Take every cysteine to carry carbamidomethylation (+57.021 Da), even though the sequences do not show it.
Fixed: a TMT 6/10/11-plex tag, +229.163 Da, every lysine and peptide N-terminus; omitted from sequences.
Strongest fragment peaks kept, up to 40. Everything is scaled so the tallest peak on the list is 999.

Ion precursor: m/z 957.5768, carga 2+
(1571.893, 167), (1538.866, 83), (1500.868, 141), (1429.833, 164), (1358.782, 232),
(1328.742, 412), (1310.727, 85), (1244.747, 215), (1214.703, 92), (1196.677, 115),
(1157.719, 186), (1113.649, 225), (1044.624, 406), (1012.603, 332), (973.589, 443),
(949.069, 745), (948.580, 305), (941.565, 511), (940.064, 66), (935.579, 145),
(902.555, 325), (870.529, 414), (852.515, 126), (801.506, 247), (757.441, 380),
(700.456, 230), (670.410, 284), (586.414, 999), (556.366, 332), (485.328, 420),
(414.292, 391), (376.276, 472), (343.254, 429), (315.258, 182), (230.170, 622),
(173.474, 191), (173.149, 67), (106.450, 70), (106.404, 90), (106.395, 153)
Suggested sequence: IAAANSLAATTNPLK
Confidence in the match: 0.99
Other contenders: nothing close
PTMs: only the fixed ones
Formula: C79[13C]8H150N20[15N]2O25
Theoretical neutral mass: 1913.1352 Da
Explained intensity: 93%
Bonds covered: 13 of 14
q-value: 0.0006
Cleavage: one end was not made by the enzyme
Order taken from the database: P13-L14
Peak identities: y(1) +K at 376.276, y(3) +PL at 586.414, y(4) +N at 700.456, y(5) +T at 801.506, y(6) +T at 902.555, y(7) +A at 973.589, y(8) +A at 1044.624, y(9) +L at 1157.719, y(10) +S at 1244.747, y(11) +N at 1358.782, y(12) +A at 1429.833, y(13) +A at 1500.868, y(14) +A at 1571.893, b(1) +I at 343.254, b(2) +A at 414.292, b(3) +A at 485.328, b(4) +A at 556.366, b(5) +N at 670.410, b(6) +S at 757.441, b(7) +L at 870.529, b(8) +A at 941.565, b(9) +A at 1012.603, b(10) +T at 1113.649, b(11) +T at 1214.703, b(12) +N at 1328.742, b(14) +PL at 1538.866, b(7)-H2O at 852.515, b(11)-H2O at 1196.677, b(12)-H2O at 1310.727, a(1) at 315.258, precursor-H2O(2+) at 948.580, precursor-NH3(2+) at 949.069, cleaved tag at 230.170

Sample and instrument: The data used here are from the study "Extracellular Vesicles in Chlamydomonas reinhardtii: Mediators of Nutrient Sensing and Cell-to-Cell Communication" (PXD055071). Material from Chlamydomonas reinhardtii was analysed. Conditions of this sample: material: extracellular vesicles from culture medium. Proteins were cut into peptides with trypsin. These are HCD spectra acquired on Orbitrap Fusion.